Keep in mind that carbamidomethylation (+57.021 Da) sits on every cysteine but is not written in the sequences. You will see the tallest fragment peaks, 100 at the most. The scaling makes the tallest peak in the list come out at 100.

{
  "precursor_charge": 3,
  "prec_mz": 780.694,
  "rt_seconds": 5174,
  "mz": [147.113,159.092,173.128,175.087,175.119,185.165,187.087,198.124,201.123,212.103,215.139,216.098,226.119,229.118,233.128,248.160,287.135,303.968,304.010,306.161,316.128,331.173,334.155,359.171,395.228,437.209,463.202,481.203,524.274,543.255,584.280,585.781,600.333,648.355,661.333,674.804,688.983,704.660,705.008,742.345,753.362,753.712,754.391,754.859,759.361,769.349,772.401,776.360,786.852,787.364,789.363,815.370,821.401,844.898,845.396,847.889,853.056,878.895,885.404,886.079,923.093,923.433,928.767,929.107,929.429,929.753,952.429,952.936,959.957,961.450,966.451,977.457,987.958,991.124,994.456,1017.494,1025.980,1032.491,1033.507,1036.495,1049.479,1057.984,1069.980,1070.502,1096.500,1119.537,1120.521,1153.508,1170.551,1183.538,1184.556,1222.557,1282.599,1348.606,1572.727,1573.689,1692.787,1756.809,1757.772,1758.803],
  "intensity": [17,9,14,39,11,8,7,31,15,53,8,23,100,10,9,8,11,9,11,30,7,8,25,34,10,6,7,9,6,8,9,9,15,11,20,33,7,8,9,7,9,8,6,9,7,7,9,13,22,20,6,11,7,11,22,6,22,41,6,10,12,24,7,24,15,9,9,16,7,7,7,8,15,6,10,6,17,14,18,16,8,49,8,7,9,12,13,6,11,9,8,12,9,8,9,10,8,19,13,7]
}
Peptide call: PQPNFPSPEYM(+15.99)IFDHEFTK
Conf.: 0.98
Mods: oxidation on M11 | Molecular formula: C109H150N24O32S | Calculated mass: 2339.0569 Da | Explained intensity: 39% | Protein: General vesicular transport factor p115 (USO1, P41541) | Location: 597-615 | Taxon: Bos taurus | Measured neutral mass: 2339.060 Da | Order taken from the database: P1-Q2, P3-N4, P6-S7, P8-E9
Interpreted peaks:
y1: 147.113
y2: 248.160
y3: 395.228
y4: 524.274
y5: 661.333
y5++: 331.173
y6: 776.360
y7: 923.433
y8: 1036.495
y9: 1183.538
y12: 1572.727
y12++: 786.852
y14: 1756.809
y14++: 878.895
y15++: 952.429
y17++: 1057.984
b2: 226.119
b4: 437.209
b5: 584.280
b9: 994.456
y12-CH4SO++: 754.859
y14-CH4SO: 1692.787
y17-CH4SO++: 1025.980
y17-NH3++: 1049.479
a2: 198.124
precursor-CH4SO+++: 759.361
int. PNF: 359.171
int. PNFPS: 543.255
y15++ M+1: 952.936

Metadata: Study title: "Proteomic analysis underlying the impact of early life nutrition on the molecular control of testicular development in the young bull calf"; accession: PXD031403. The sample was prepared from Bos taurus. Recorded for this sample: material: testes parenchyma. Peptides were generated by digestion with trypsin. The mass spectrometer used was Q Exactive, with HCD as the fragmentation method.